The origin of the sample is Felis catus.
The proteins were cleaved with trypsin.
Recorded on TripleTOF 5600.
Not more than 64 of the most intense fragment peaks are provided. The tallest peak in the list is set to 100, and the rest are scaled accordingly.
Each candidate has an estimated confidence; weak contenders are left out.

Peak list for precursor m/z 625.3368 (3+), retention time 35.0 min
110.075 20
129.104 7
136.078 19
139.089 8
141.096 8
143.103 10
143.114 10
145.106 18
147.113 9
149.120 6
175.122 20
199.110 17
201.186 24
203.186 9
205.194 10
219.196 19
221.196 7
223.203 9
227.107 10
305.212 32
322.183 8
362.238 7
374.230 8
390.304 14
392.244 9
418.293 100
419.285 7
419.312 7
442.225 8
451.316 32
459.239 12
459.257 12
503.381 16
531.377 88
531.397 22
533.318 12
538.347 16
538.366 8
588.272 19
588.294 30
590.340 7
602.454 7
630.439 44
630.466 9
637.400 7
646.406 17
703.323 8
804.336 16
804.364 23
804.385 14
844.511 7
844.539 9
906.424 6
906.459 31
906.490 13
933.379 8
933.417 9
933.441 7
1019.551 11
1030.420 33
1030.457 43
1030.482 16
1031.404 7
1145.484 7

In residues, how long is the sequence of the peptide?
Number of residues: 13.

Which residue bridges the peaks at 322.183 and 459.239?
Spacing 137.056 -> histidine (H), residue mass 137.059.

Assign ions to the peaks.
y1 +R = 175.122, y2 +F = 322.183, y3 +H = 459.239, y4 +E = 588.294, y5 +D = 703.323, y6 +T = 804.364, y7 +E = 933.417, y8 +P = 1030.457, y9 +D = 1145.484, b1 +[iTRAQ8plex]-L = 418.293, b2 +L = 531.377, b3 +V = 630.439, b5 +VD = 844.539, y3-NH3 = 442.225, a1 = 390.304, a2 = 503.381, a3 = 602.454, tag ion = 305.212

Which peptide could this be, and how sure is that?
[iTRAQ8plex]-LLVVDPETDEHFR
Certainty: almost certain